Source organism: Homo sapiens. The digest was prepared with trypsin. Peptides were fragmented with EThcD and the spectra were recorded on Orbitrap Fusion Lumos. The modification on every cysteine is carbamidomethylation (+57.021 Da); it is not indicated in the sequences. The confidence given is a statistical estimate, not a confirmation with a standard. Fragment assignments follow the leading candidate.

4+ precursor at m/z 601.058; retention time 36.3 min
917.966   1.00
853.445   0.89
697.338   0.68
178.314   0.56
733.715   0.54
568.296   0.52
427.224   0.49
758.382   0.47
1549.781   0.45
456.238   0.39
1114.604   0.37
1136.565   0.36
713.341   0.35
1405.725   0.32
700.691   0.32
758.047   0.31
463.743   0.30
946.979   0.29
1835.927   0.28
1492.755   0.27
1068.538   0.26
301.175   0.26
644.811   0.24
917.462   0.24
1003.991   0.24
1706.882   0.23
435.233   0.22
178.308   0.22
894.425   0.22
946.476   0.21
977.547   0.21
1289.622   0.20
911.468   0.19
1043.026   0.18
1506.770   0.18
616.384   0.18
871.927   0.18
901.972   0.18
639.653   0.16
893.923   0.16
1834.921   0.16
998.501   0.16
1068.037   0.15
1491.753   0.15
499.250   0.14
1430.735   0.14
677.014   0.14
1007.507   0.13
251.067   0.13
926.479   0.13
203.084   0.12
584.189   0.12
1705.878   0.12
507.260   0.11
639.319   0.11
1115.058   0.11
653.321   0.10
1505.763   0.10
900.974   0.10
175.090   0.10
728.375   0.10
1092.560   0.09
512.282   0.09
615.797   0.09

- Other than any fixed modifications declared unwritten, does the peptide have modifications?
  Nope.

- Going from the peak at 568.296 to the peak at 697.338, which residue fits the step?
  Difference 129.042, in line with glutamate (E) (residue mass 129.043).

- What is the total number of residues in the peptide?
  The peptide has 21 residues.

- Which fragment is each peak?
  435.233 → y7 2+
926.479 → y8 +G
463.743 → y8 2+
507.260 → y9 2+ +S
639.319 → y16 3+
677.014 → y17 3+ +L
700.691 → y18 3+ +A
733.715 → y19 3+ +V
568.296 → z5
697.338 → z6 +E
853.445 → z7 +R
427.224 → z7 2+
499.250 → z9 2+ +SG
644.811 → z11 2+ +QY
713.341 → z12 2+ +H
893.923 → z15 2+ +DVF
728.375 → z19 3+
203.084 → b2 +AM
616.384 → c6
977.547 → c9 +DVF
1114.604 → c10 +H
1405.725 → c12 +QY
1492.755 → c13 +S
1549.781 → c14 +G
1705.878 → c15 +R
1834.921 → c16 +E
917.966 → c16 2+
946.476 → c17 2+ +G
1003.991 → c18 2+ +D
1068.037 → c19 2+ +K
1136.565 → c20 2+ +H
758.047 → c20 3+
512.282 → z4+H
911.468 → z8+H
998.501 → z9+H
1289.622 → z11+H
1491.753 → c13-H
175.090 → a2
639.653 → y16 3+ isotope
758.382 → c20 3+ isotope
894.425 → z15 2+ isotope
946.979 → c17 2+ isotope
1068.538 → c19 2+ isotope
1706.882 → c15 isotope
1835.927 → c16 isotope

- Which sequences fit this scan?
  AMVALIDVFHQYSGREGDKHK
Confidence in the match: 0.99